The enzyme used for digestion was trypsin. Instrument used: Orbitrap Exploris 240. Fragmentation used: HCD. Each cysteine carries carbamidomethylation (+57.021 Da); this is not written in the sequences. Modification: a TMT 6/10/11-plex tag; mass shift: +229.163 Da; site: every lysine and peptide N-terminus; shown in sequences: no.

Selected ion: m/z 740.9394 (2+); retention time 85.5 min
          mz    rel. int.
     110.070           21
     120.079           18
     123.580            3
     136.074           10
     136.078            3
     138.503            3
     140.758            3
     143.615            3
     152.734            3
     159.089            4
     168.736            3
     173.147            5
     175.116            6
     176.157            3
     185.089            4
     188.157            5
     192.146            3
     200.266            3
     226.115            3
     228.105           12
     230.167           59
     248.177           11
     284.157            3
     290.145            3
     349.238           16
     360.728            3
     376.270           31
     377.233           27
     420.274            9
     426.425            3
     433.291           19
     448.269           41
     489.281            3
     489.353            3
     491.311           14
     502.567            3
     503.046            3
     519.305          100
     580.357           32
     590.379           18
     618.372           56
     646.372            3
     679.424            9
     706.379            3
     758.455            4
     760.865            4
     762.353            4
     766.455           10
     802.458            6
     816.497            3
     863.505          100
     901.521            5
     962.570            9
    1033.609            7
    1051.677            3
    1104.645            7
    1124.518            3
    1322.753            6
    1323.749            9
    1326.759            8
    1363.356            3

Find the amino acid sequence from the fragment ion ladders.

A precursor at m/z 740.9394 with charge 2+ means a neutral mass of 1479.864 Da.

y ions in order from the C-terminus, measured from water plus a proton (19.018):
y1 376.270: +357.252 = K(+229.16)
y2 433.291: +57.021 = G
y3 580.357: +147.066 = F
y4 679.424: +99.067 = V
y5 766.455: +87.031 = S
y6 863.505: +97.050 = P
y7 962.570: +99.065 = V
y8 1033.609: +71.039 = A
y9 1104.645: +71.036 = A
Interval from the last y ion to the full peptide (MH+): 376.23 = F with the terminal +229.16

The b series goes from the N-terminus, and its starting value is a proton (1.007):
b1 377.233: +376.226 = F with the terminal +229.16
b2 448.269: +71.036 = A
b3 519.305: +71.036 = A
b4 618.372: +99.067 = V
b6 802.458: +184.086 = a gap that may be P + S (this step gives no order)
b7 901.521: +99.063 = V
From the last b ion to the whole peptide (MH+, less water): 561.34 = an open gap

The peptide FAAVPSVFGK is the match, with a theoretical mass of 1479.886 Da.

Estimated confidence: confident, 99%
Peak identities:
  120.08 Imm-F
  185.09 internal PS
  230.17 whole tag
  284.16 internal VPS
  349.24 a1
  376.27 y1
  377.23 b1
  420.27 a2
  433.29 y2
  448.27 b2
  491.31 a3
  519.31 b3
  580.36 y3
  590.38 a4
  618.37 b4
  679.42 y4
  766.46 y5
  802.46 b6
  863.51 y6
  901.52 b7
  962.57 y7
  1033.61 y8
  1104.65 y9